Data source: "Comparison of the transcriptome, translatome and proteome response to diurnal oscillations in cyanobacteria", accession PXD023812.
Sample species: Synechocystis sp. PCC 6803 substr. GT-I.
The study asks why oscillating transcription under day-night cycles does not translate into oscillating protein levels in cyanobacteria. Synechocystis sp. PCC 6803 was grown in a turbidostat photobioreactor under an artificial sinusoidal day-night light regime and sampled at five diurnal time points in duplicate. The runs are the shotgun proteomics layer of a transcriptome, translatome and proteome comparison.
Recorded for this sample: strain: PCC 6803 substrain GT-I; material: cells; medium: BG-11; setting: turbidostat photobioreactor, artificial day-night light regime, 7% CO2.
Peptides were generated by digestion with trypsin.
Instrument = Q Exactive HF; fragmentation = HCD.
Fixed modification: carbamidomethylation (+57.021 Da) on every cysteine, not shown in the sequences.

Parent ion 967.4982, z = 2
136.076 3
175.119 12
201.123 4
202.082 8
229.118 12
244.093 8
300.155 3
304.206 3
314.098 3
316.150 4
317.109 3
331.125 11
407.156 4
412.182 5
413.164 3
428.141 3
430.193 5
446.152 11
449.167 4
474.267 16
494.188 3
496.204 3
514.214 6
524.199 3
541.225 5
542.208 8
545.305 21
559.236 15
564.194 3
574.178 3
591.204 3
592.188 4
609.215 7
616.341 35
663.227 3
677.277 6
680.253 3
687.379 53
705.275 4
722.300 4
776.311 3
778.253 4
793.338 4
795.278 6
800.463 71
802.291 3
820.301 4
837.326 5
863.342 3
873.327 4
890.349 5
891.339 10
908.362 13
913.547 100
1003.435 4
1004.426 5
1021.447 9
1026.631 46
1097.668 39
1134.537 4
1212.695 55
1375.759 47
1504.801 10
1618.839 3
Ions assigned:
175.119	y1
474.267	y4
545.305	y5
616.341	y6
687.379	y7
800.463	y8
913.547	y9
1026.631	y10
1097.668	y11
1212.695	y12
1375.759	y13
1504.801	y14
1618.839	y15
229.118	b2
316.150	b3
430.193	b4
559.236	b5
722.300	b6
837.326	b7
908.362	b8
1021.447	b9
1134.537	b10
412.182	b4-H2O
413.164	b4-NH3
541.225	b5-H2O
542.208	b5-NH3
705.275	b6-NH3
820.301	b7-NH3
890.349	b8-H2O
891.339	b8-NH3
1003.435	b9-H2O
1004.426	b9-NH3
201.123	a2
202.082	int SN
244.093	int NE
300.155	int DAI
317.109	int DSN
331.125	int SNE
407.156	int NEY
446.152	int DSNE
494.188	int SNEY
136.076	Imm-Y
Putative IDs:
1) LDSNEYDAIILAAAGLER | 99%
Elemental formula: C84H136N22O30
Explained intensity: 89%
Backbone bonds with an ion: 14 of 17
Neutral mass: 1932.982 Da
Order not shown by the fragments: L1-D2, G15-E17